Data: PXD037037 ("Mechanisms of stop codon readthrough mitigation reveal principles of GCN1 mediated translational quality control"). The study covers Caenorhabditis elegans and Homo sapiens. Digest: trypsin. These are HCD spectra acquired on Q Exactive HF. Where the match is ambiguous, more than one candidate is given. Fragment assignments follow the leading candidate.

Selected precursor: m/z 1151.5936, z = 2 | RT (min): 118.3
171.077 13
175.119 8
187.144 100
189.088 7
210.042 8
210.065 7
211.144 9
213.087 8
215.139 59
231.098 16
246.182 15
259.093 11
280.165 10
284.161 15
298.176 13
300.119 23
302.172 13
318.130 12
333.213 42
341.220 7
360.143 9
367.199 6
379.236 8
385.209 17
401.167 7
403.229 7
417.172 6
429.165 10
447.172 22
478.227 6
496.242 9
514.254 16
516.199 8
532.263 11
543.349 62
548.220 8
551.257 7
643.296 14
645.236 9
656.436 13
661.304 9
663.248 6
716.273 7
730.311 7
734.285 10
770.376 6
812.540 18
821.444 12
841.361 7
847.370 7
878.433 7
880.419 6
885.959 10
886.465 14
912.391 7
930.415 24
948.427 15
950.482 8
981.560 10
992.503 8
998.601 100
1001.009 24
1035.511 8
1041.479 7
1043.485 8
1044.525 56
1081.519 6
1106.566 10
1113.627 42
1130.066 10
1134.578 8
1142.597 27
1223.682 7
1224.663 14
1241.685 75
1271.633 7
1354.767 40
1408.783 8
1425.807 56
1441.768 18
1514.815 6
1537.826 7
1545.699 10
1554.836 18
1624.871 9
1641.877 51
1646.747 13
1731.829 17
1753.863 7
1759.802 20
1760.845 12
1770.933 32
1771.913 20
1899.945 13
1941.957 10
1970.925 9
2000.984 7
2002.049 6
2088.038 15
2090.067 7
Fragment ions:
ST-H2O internal: 171.077
a2: 187.144
ST internal: 189.088
LP internal: 211.144
TE-H2O internal: 213.087
b2: 215.139
TE internal: 231.098
y2: 246.182
EE internal: 259.093
PLS-H2O internal: 280.165
b3-H2O: 284.161
PLS internal: 298.176
STE-H2O internal: 300.119
b3: 302.172
STE internal: 318.130
y3: 333.213
TEE internal: 360.143
b4-H2O: 385.209
STEE internal: 447.172
b5-H2O: 514.254
b5: 532.263
y5: 543.349
b6-H2O: 643.296
y6: 656.436
b6: 661.304
y7: 812.540
y15++: 821.444
b16++: 880.419
y16++: 885.959
y16++ isotope: 886.465
b9-H2O: 930.415
b9: 948.427
y17++: 950.482
y9-NH3: 981.560
y18-NH3++: 992.503
y9: 998.601
y18++: 1001.009
y19-H2O++: 1035.511
b10-H2O: 1043.485
y19++: 1044.525
y10: 1113.627
p-H2O++: 1142.597
y11-H2O: 1223.682
y11-NH3: 1224.663
y11: 1241.685
y12: 1354.767
y13-NH3: 1408.783
y13: 1425.807
y14-NH3: 1537.826
y14: 1554.836
y15-NH3: 1624.871
y15: 1641.877
b15: 1646.747
y16: 1770.933
y17: 1899.945
y18: 2000.984
y19: 2088.038
Hits:
- TISTEESEAIQDGERLPLSVK, 0.99
Mods: none
Monoisotopic mass: 2301.1700 Da
Precursor error: +1.2 ppm
Matched intensity: 77%
Cleavages seen: 16 of 20
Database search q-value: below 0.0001
Source protein: Probable coatomer subunit beta' (copb-2, Q20168)
Species: Caenorhabditis elegans